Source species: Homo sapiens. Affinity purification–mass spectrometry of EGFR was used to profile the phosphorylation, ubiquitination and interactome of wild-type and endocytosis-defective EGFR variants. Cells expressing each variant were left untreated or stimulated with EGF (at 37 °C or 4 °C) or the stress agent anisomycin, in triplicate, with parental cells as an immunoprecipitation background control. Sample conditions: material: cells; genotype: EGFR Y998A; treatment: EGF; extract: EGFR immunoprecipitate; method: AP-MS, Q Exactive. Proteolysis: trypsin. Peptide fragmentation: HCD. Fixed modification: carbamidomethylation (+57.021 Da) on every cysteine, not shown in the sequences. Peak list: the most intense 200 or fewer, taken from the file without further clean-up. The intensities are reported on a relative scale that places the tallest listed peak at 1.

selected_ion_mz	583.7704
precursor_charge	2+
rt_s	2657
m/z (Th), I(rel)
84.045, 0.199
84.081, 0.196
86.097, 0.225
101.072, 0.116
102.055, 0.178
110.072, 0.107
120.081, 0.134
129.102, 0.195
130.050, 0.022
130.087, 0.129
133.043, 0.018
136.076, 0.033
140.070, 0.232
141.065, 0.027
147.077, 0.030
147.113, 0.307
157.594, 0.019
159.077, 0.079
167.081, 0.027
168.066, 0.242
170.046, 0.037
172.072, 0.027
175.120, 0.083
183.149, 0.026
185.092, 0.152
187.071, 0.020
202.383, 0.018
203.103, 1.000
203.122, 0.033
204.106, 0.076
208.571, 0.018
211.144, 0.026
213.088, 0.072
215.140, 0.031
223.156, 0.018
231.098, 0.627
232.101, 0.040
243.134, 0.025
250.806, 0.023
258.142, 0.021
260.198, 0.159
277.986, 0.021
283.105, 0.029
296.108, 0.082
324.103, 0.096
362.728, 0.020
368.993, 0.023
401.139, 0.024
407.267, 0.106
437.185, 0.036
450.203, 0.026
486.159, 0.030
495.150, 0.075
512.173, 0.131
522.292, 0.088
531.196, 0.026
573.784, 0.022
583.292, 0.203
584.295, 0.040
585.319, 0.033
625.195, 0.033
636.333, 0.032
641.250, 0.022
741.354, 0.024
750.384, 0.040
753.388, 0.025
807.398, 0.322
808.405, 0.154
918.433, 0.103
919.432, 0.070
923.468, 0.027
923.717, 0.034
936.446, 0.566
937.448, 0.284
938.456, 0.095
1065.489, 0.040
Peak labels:
mz,ion
84.045,imm E-H2O
84.081,imm K-NH3
86.097,imm L/I
102.055,imm E
120.081,imm F
129.102,y1-H2O
130.087,y1-NH3
147.113,y1
159.077,internal EG-CO
172.072,internal GN
187.071,internal EG
203.103,a2
204.106,a2 isotope
213.088,b2-H2O
231.098,b2
232.101,b2 isotope
260.198,y2
401.139,internal GNND
407.267,y3
522.292,y4
636.333,y5
750.384,y6
807.398,y7
808.405,y7 isotope
918.433,y8-H2O
919.432,y8-H2O isotope
936.446,y8
937.448,y8 isotope
938.456,y8 2nd isotope
1065.489,y9
Leading candidate: TEEGNNDFLK
Posterior probability: 0.99
Modified residues: none
Elemental formula: C49H75N13O20
Monoisotopic mass: 1165.5251 Da
Precursor error: +1.0 ppm
Cleavages seen: 9 of 9
Source protein: Son of sevenless homolog 2 (SOS2, Q07890)
Position in protein: 938-947
Taxon: Homo sapiens
Measured neutral mass: 1165.526 Da
Residues whose order the peaks leave open: none